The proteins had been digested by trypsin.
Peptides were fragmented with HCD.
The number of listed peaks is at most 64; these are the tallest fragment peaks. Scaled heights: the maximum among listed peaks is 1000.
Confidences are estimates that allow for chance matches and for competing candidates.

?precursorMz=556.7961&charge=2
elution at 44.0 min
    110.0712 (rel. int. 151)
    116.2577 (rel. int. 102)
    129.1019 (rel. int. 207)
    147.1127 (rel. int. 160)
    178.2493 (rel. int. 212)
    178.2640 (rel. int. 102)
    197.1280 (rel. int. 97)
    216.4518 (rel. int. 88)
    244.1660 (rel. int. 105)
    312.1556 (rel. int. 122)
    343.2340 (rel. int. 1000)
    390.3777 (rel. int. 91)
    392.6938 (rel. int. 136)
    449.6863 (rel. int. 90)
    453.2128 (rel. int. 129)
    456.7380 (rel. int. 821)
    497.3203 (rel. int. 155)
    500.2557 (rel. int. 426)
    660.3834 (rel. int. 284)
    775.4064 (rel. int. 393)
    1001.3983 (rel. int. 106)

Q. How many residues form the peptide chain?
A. Its length is 9 residues.

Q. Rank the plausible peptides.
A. ISHDYPRPK [almost certain]

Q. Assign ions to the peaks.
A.
110.0712	Imm-H
129.1019	y1-18
147.1127	y1
244.1660	y2
453.2128	b4
456.7380	y7^2+
497.3203	y4
500.2557	y8^2+
660.3834	y5
775.4064	y6

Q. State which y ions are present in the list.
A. y1, y2, y4, y5, y6, y7 and y8.

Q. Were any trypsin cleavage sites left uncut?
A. None.

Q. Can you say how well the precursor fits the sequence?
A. Against the calculated m/z of 556.7960, the error is +0.2 ppm.